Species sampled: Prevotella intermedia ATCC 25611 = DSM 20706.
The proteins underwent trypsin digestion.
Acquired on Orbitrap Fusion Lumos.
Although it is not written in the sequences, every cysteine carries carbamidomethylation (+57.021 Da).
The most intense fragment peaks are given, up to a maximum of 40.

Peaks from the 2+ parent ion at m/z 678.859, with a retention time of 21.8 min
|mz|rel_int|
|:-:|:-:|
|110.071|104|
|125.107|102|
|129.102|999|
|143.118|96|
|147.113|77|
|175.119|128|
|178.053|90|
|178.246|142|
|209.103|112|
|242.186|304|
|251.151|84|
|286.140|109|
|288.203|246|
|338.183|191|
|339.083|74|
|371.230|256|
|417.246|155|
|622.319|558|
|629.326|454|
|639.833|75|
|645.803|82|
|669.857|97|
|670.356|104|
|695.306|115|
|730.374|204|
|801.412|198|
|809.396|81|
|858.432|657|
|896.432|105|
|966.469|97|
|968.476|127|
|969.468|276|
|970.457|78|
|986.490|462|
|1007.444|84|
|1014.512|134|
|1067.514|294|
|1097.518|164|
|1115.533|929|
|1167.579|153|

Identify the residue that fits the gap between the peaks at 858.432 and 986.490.
Observed 128.058, residue mass 128.059, matched to glutamine (Q).

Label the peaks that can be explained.
ion	m/z
y1	175.119
b2	242.186
y2	288.203
b3	371.230
y3	417.246
y11^2	622.319
y5	629.326
precursor-H2O^2	669.857
precursor-H2O^2 13C	670.356
y6	730.374
y7	801.412
y8	858.432
y9-H2O	968.476
y9-NH3	969.468
y9	986.490
y10-H2O	1097.518
y10	1115.533

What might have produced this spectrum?
LKEQGATPDEIR
Confidence: 0.99
Lower-ranked matches: none